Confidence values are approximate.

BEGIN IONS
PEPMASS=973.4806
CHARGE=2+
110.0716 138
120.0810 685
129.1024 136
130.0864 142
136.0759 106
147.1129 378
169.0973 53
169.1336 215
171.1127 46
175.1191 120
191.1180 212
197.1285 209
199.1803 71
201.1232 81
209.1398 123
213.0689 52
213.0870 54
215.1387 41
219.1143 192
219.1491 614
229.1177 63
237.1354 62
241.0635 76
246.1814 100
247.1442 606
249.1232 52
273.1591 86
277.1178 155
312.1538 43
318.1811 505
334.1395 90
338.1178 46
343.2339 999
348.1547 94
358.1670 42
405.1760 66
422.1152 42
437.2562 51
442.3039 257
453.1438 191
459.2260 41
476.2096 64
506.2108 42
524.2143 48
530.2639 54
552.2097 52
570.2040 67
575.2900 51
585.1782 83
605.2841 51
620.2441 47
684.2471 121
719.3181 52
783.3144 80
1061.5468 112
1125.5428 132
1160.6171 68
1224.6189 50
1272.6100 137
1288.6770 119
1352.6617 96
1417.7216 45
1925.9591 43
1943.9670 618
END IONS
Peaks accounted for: 147.1129 = y1+, 246.1814 = y2+, 343.2339 = y3+, 442.3039 = y4+, 1125.5428 = y9+, 1224.6189 = y10+, 1352.6617 = y12+, 247.1442 = b2+, 318.1811 = b3+, 129.1024 = y1-H2O+, 130.0864 = y1-NH3+, 1061.5468 = y9-CH4SO+, 1160.6171 = y10-CH4SO+, 1288.6770 = y12-CH4SO+, 1417.7216 = y13-CH4SO+, 219.1491 = a2+, 169.1336 = internal-VP-CO, 171.1127 = internal-VA, 191.1180 = internal-AF-CO, 197.1285 = internal-VP, 219.1143 = internal-AF, 249.1232 = internal-FE-CO, 277.1178 = internal-FE, 334.1395 = internal-FEG, 348.1547 = internal-AFE, 405.1760 = internal-AFEG, 422.1152 = internal-NC(+57.02)M(+15.99), 570.2040 = internal-C(+57.02)M(+15.99)YV, 585.1782 = internal-NC(+57.02)M(+15.99)Y, 120.0810 = imm. F, 136.0759 = imm. Y
Hits: {"FVAFEGAVNC(+57.02)M(+15.99)YVVPVK": "near certain, 99%"}
Mods: carbamidomethylation on C10 and oxidation on M11
Theoretical neutral mass: 1944.9478 Da
Mass error: -0.6 ppm

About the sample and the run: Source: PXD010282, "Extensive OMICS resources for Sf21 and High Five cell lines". The study's record names Spodoptera frugiperda and Trichoplusia ni. Sample details: strain: Sf21; material: cells; extract: tryptic peptides, high pH reversed-phase prefractionated; method: MaxQuant Andromeda peak list, HCD FTMS. Digestion enzyme: trypsin. Fragment peaks have been charge-reduced to 1+ wherever their charge could be determined.